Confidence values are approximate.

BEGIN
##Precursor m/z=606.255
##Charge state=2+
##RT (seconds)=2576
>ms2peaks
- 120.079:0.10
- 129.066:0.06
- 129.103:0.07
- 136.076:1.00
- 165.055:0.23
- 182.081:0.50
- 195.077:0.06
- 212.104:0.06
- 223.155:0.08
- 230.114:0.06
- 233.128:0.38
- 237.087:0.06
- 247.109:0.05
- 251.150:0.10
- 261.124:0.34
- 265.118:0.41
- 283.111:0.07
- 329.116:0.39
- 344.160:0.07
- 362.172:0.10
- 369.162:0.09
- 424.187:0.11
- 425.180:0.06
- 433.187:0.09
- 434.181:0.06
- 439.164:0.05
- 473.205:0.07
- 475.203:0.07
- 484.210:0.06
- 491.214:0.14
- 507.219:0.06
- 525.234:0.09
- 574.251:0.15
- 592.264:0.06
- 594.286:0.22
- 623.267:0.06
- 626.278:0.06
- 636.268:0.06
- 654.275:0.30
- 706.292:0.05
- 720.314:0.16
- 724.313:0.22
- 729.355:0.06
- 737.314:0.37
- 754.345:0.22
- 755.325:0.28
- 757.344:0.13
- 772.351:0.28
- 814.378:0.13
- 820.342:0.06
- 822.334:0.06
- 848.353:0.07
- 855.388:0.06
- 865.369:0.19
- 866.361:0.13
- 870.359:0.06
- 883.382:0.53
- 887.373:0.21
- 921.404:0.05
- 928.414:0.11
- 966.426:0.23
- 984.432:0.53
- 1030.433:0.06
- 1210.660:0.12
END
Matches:
* YPYTETQM[Oxidation]Y - 95%
Molecular formula: C55H74N10O19S
Matched intensity: 69%
Bond coverage: 7 of 8
From protein: Transcription factor RFX3 (RFX3, P48380)
Position in protein: 77-85
Precursor neutral mass: 1210.495 Da
Assignments:
y1	182.081
y2	329.116
b2	261.124
b3	424.187
b4	525.234
b5	654.275
b6	755.325
b7	883.382
y2-CH4SO	265.118
y3-H2O	439.164
y5-CH4SO	623.267
y6-CH4SO	724.313
y7-CH4SO	887.373
y8-CH4SO	984.432
b4-H2O	507.219
b5-H2O	636.268
b6-H2O	737.314
b7-H2O	865.369
b7-NH3	866.361
b8-CH4SO	966.426
a2	233.128
a5	626.278
a7	855.388
prec-CH4SO^2	574.251
TQ-H2O internal	212.104
TQ internal	230.114
PYT-H2O internal	344.160
PYT internal	362.172
PYTE internal	491.214
PYTET internal	592.264
imm(Y)	136.076

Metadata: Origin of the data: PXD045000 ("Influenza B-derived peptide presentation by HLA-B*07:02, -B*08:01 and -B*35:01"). Taxonomy: Homo sapiens. The study identifies influenza B virus peptides presented by HLA-B*07:02, -B*08:01 and -B*35:01, using C1R B-lymphoblastoid cells transfected with each allele, infected with influenza B or left uninfected, and profiling HLA class I immunopeptidomes. This deposit holds the uninfected C1R.B*07:02 and C1R.B*35:01 samples, each split into 9 peptide fraction pools. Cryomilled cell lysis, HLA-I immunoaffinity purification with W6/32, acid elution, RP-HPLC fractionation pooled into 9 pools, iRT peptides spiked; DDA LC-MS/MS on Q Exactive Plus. Recorded for this sample: strain: C1R.B*35:01; material: B-lymphoblastoid cells; genotype: transfected with HLA-B*35:01; treatment: uninfected; extract: HLA class I peptides immunopurified with W6/32 antibody; fraction: pool 5. The peptides under study were measured in the absence of a protease digestion step.